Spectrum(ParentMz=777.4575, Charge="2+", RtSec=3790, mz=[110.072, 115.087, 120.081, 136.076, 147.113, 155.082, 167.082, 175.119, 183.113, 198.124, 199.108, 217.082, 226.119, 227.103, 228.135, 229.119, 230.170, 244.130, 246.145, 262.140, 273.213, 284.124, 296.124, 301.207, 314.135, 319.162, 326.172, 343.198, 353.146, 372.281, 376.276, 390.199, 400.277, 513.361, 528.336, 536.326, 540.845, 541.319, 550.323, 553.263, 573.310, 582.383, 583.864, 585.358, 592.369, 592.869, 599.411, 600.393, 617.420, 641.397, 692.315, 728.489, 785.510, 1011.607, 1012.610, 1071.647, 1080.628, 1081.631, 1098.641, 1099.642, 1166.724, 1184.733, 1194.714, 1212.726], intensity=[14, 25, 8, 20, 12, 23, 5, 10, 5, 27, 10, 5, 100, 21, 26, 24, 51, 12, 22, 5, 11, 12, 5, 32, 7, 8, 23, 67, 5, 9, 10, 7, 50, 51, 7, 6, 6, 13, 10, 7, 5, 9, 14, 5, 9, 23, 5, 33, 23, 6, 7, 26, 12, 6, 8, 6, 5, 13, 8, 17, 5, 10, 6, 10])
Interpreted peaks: y2 = 246.15, y3 = 343.20, b5 = 728.49, b6 = 785.51, b8 = 1011.61, b9 = 1098.64, y2-H2O = 228.14, y2-NH3 = 229.12, y3-NH3 = 326.17, b9-H2O = 1080.63, tag ion = 230.17
Top hit: AVLSK(tmt)GPESIPQV, probability 0.99
Calculated monoisotopic mass: 1552.9027 Da | Mass error: -1.5 ppm | Intensity explained: 26% | Bond coverage: 6 of 12 | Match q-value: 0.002 | Protein match: GEO08987p1 (Dmel\CG5323, Q7JVK8) | Protein positions: 134-146 | Residues whose order the peaks leave open: A1-K5, P7-E8, Q12-V13

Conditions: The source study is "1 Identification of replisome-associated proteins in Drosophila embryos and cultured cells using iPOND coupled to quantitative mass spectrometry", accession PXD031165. Derived from Drosophila melanogaster. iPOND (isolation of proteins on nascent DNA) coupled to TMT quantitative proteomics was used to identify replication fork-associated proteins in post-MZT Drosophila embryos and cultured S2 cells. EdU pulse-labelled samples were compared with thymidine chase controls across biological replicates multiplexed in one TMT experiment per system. Proteins were digested with trypsin. Fragmentation | HCD.